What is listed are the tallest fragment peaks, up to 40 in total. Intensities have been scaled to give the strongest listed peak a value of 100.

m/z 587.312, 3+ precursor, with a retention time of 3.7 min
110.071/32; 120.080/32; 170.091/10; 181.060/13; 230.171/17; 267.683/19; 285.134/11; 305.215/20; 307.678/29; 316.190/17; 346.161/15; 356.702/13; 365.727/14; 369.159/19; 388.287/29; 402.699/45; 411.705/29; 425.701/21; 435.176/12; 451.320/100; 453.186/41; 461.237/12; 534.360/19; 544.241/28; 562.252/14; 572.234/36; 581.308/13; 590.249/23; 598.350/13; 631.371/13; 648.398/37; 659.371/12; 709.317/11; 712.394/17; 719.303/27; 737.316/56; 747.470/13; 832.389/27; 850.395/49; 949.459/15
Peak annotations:
  451.32 y1
  598.35 y2
  712.39 y3
  356.70 y3(2+)
  453.19 b3
  590.25 b4
  737.32 b5
  369.16 b5(2+)
  850.40 b6
  425.70 b6(2+)
  949.46 b7
  648.40 y3-CH4SO
  747.47 y4-CH4SO
  435.18 b3-H2O
  572.23 b4-H2O
  719.30 b5-H2O
  832.39 b6-H2O
  562.25 a4
  709.32 a5
  581.31 precursor-H2O(3+)
  285.13 internal HF
  110.07 imm(H)
  120.08 imm(F)
  305.22 tag ion
Top candidate: EWHHFLVVNM(+15.99)K(+304.21) (prob. 99%)
Mods: oxidation on M10 and a TMTpro tag on K11; Theoretical neutral mass: 1758.9200 Da; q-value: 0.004; Organism: Homo sapiens; Measured neutral mass: 1758.914 Da

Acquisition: Species sampled: Homo sapiens. Experimental condition: run type: fraction series; material: spinal cord tissue; extract: high-pH reversed-phase peptide fraction; fraction: 87. Digestion enzyme: trypsin. Precursors were fragmented using HCD; instrument: Orbitrap Astral.